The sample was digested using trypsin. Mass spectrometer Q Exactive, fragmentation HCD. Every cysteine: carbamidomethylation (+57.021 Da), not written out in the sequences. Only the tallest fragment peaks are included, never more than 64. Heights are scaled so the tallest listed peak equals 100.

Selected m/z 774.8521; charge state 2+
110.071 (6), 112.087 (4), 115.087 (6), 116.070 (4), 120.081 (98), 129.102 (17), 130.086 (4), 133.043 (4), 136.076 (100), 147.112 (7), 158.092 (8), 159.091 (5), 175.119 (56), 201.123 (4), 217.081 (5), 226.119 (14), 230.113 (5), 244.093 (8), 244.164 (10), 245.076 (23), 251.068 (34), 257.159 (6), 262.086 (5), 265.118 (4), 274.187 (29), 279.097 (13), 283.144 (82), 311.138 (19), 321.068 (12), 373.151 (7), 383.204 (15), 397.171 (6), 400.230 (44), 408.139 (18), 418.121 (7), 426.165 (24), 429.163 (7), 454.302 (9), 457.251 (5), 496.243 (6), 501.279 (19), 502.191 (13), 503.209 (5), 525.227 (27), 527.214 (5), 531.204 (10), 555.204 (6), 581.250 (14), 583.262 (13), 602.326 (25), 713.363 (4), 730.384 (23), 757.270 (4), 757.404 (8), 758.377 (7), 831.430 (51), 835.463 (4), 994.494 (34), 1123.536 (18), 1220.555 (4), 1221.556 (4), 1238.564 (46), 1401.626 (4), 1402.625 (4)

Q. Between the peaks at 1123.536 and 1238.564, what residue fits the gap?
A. A difference of 115.028 is observed; it matches aspartate (D), residue mass 115.027.

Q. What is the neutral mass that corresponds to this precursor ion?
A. 1547.690 Da, from (m/z − 1.00728) × 2.

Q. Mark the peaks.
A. 112.087 is imm(R-NH3), 120.081 is imm(F), 136.076 is imm(Y), 158.092 is y1-NH3, 175.119 is y1, 217.081 is internal-DE-CO, 226.119 is internal-PQ, 230.113 is internal-TQ, 245.076 is internal-DE, 265.118 is internal-YT, 279.097 is internal-YD, 283.144 is a2, 311.138 is b2, 383.204 is y3-NH3, 400.230 is y3, 408.139 is internal-YDE, 426.165 is b3, 501.279 is y4, 527.214 is a4, 555.204 is b4, 602.326 is y5, 713.363 is y6-NH3, 730.384 is y6, 831.430 is y7, 994.494 is y8, 1123.536 is y9, 1220.555 is y10-H2O, 1221.556 is y10-H2O M+1, 1238.564 is y10, 1401.626 is y11, 1402.625 is y11 M+1

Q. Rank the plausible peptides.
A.
* FYDEYTQTTPQR (99%)

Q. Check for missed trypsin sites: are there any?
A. There are none.